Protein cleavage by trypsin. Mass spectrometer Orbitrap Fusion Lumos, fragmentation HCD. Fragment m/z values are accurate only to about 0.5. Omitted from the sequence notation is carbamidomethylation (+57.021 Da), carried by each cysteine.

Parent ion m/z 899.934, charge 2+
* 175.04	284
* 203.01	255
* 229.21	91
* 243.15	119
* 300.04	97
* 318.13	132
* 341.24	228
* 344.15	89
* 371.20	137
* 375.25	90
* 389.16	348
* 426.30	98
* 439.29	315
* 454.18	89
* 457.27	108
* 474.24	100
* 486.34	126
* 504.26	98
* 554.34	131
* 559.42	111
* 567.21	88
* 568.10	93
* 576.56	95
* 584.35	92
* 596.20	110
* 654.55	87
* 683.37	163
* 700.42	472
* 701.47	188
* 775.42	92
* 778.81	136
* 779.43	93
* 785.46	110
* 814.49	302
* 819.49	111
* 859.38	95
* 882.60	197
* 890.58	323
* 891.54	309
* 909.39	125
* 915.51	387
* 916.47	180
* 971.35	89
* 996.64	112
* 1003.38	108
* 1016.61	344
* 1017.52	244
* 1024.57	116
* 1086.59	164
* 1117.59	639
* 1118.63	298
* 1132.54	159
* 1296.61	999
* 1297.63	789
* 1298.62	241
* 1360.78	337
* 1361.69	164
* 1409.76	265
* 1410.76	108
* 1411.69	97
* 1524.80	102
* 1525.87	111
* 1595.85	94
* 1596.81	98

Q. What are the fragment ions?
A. 175.04 [y1] | 439.29 [y3] | 554.34 [y4] | 909.39 [y7] | 1024.57 [y8] | 1409.76 [y11] | 243.15 [b2] | 504.26 [b4] | 775.42 [b6] | 890.58 [b7] | 1003.38 [b8] | 1132.54 [b9] | 1360.78 [b11] | 486.34 [b4-H2O] | 1361.69 [b11 isotope] | 1410.76 [y11 isotope]

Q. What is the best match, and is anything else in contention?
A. IEFNRDDIELDYTR
Chance of being right: 99%

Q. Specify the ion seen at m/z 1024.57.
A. It is y8 at m/z 1024.57: the last 8 residues (DIELDYTR), charge 1+.